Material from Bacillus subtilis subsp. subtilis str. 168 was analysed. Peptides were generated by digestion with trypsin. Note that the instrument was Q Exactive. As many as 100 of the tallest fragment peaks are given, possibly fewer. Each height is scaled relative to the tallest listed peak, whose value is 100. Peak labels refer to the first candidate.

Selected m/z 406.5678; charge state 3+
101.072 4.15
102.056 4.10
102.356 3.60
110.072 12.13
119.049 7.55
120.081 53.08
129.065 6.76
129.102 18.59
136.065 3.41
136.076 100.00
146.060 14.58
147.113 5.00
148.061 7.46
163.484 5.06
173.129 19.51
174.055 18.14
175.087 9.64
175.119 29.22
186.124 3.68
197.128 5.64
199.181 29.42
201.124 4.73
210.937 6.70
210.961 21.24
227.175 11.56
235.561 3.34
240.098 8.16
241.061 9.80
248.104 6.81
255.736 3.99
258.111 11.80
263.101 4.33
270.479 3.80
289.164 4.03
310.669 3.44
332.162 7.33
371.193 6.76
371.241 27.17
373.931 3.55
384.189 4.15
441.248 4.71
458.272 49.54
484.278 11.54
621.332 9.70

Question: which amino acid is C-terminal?
The residue is arginine (R).

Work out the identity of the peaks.
y1 +R = 175.12, y3 +PV = 371.24, y3²⁺ = 186.12, y4 +S = 458.27, y5 +Y = 621.33, b2 +LI = 227.18, b4 +EQ = 484.28, y4-NH3 = 441.25, a2 = 199.18, int PV = 197.13, int EQ-H2O = 240.10, int EQ = 258.11, int IEQ = 371.19, imm(Q) = 101.07, imm(E) = 102.06, imm(Y) = 136.08

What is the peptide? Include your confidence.
LIEQLYSPVR [0.99]